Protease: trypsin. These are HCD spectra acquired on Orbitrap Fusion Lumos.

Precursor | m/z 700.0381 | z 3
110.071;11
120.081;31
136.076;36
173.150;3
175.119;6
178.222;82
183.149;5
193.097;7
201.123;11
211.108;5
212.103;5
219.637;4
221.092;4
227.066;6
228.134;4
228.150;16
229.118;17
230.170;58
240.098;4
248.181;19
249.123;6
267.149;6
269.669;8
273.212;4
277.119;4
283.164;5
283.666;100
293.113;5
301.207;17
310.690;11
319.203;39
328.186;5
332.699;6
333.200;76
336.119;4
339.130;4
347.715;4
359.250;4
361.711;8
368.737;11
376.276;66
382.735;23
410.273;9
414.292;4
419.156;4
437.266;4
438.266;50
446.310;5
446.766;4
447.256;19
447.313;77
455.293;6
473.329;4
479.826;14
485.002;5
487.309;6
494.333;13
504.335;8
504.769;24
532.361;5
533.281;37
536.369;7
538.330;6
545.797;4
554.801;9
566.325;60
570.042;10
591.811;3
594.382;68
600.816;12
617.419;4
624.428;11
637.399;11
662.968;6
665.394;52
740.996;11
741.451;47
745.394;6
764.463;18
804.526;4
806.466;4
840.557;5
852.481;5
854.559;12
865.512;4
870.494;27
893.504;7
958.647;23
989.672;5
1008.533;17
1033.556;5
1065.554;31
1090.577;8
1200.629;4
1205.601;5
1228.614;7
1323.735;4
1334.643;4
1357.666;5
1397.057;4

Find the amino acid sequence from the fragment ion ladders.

The precursor appears at m/z 700.0381 with charge 3+; its neutral mass is 2097.092 Da.

With water plus a proton (19.018) as the starting point, the y ladder from the C-terminus reads:
y1 376.276: +357.258 = K(+229.16)
y2 447.313: +71.037 = A
y3 594.382: +147.069 = F
y4 741.451: +147.069 = F
y5 870.494: +129.043 = E
y6 1033.556: +163.062 = Y
y7 1090.577: +57.021 = G
y8 1205.601: +115.024 = D
y9 1334.643: +129.042 = E
From the last y ion to the intact peptide (MH+): 763.46 = an open gap

The b series goes from the N-terminus, and its starting value is a proton (1.007):
b1 301.207: +300.200 = A with the terminal +229.16
b2 438.266: +137.059 = H
b3 566.325: +128.059 = Q
b4 665.394: +99.069 = V
b5 764.463: +99.069 = V
b6 893.504: +129.041 = E
b7 1008.533: +115.029 = D
b8 1065.554: +57.021 = G
b9 1228.614: +163.060 = Y
b10 1357.666: +129.052 = E

Record: peptide [+229.1629]-AHQVVEDGYEFFAK[+229.1629], matched; mass 2097.094 Da, calculated.

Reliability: very high, 99%
Annotation: y1 at 376.276; y2 at 447.313; y3 at 594.382; y4 at 741.451; y5 at 870.494; y6 at 1033.556; y7 at 1090.577; y7++ at 545.797; y8 at 1205.601; y9 at 1334.643; b1 at 301.207; b2 at 438.266; b2++ at 219.637; b3 at 566.325; b3++ at 283.666; b4 at 665.394; b4++ at 333.200; b5 at 764.463; b5++ at 382.735; b6 at 893.504; b6++ at 447.256; b7 at 1008.533; b7++ at 504.769; b8 at 1065.554; b8++ at 533.281; b9 at 1228.614; b10 at 1357.666; y1-NH3 at 359.250; y5-H2O at 852.481; a1 at 273.212; a2 at 410.273; a3 at 538.330; a4 at 637.399; a6 at 865.512; a9 at 1200.629; internal GY-CO at 193.097; internal VE-CO at 201.123; internal VE-H2O at 211.108; internal GY at 221.092; internal QV at 228.134; internal VE at 229.118; internal EF-CO at 249.123; internal EF at 277.119; internal YE at 293.113; internal VVE at 328.186; internal DGY at 336.119; immonium H at 110.071; immonium F at 120.081; immonium Y at 136.076; whole tag at 230.170